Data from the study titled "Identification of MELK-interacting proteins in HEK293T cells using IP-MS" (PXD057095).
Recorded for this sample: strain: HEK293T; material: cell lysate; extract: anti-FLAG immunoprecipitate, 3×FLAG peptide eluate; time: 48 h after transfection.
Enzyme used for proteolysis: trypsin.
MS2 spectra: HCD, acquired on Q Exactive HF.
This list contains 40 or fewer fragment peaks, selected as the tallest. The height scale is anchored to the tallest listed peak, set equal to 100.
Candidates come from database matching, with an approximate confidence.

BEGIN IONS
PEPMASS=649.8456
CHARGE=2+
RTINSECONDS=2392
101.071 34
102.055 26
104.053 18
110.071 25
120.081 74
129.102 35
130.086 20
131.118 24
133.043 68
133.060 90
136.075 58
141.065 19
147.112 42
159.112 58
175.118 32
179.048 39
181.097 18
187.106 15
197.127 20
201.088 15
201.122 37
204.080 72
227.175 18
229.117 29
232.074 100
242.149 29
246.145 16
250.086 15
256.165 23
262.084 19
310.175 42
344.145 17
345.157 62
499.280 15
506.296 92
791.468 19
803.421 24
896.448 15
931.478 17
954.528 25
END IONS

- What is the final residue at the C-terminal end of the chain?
  Lysine (K).

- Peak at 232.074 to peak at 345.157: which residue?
  The residue matching the gap of 113.083 is leucine or isoleucine (L/I), residue mass 113.084.

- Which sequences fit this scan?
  {"C[Carbamidomethyl]AIYATIPVYK": 0.99}

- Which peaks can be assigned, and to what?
  y1-H2O (129.102), y1-NH3 (130.086), a1 (133.043), imm. Y (136.075), y1 (147.112), int PV (197.127), a2 (204.080), b2 (232.074), y2 (310.175), b3 (345.157), y4 (506.296), y7 (791.468), y8 (954.528)

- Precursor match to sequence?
  +2.0 ppm, based on a calculated m/z of 649.8443.

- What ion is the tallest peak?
  m/z 232.074 is assigned as b2, that is, the first 2 residues (CA), charge 1+.

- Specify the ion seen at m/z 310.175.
  The peak at m/z 310.175 belongs to y2, i.e. the last 2 residues (YK), charge 1+.

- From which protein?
  Cleavage and polyadenylation specificity factor subunit 2 (CPSF2, Q9P2I0), residues 82 to 92.